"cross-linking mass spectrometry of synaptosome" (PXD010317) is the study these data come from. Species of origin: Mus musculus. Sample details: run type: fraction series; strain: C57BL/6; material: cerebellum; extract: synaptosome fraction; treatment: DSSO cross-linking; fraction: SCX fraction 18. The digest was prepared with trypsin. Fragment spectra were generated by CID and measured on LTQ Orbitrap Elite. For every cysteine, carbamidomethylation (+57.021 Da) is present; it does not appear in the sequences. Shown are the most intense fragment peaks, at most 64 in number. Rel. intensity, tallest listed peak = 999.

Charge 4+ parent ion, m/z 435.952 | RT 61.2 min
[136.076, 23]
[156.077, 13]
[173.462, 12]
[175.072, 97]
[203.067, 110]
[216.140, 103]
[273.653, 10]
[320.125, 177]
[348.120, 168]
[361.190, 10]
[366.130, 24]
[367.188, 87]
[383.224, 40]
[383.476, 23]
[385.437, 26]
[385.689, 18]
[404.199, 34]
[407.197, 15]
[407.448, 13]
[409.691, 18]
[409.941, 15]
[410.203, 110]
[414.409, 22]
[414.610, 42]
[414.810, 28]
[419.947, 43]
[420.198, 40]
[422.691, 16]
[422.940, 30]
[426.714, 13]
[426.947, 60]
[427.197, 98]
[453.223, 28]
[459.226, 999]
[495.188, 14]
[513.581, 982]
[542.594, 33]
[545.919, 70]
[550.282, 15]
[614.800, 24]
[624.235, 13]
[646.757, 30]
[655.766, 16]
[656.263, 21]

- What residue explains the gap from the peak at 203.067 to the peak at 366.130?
  The gap amounts to 163.063; the matching residue is tyrosine (Y) at residue mass 163.063.

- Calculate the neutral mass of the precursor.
  Using (m/z − 1.00728) × 4, the mass is 1739.779 Da.

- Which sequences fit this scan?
  DSYFETHSVEDAGRK (0.99)

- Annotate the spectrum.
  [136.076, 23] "immonium Y"
[156.077, 13] "?"
[173.462, 12] "?"
[175.072, 97] "a(2)"
[203.067, 110] "b(2)"
[216.140, 103] "y(4)²⁺"
[273.653, 10] "y(5)²⁺"
[320.125, 177] "?"
[348.120, 168] "b(3)-H2O"
[361.190, 10] "?"
[366.130, 24] "b(3)"
[367.188, 87] "y(10)³⁺"
[383.224, 40] "?"
[383.476, 23] "?"
[385.437, 26] "y(13)⁴⁺"
[385.689, 18] "y(13)⁴⁺ isotope"
[404.199, 34] "?"
[407.197, 15] "y(14)⁴⁺"
[407.448, 13] "y(14)⁴⁺ isotope"
[409.691, 18] "?"
[409.941, 15] "?"
[410.203, 110] "y(11)³⁺"
[414.409, 22] "?"
[414.610, 42] "?"
[414.810, 28] "?"
[419.947, 43] "?"
[420.198, 40] "?"
[422.691, 16] "?"
[422.940, 30] "?"
[426.714, 13] "?"
[426.947, 60] "?"
[427.197, 98] "?"
[453.223, 28] "?"
[459.226, 999] "y(12)³⁺"
[495.188, 14] "b(4)-H2O"
[513.581, 982] "y(13)³⁺"
[542.594, 33] "y(14)³⁺"
[545.919, 70] "?"
[550.282, 15] "y(10)²⁺"
[614.800, 24] "y(11)²⁺"
[624.235, 13] "b(5)-H2O"
[646.757, 30] "b(11)-H2O²⁺"
[655.766, 16] "b(11)²⁺"
[656.263, 21] "b(11)²⁺ isotope"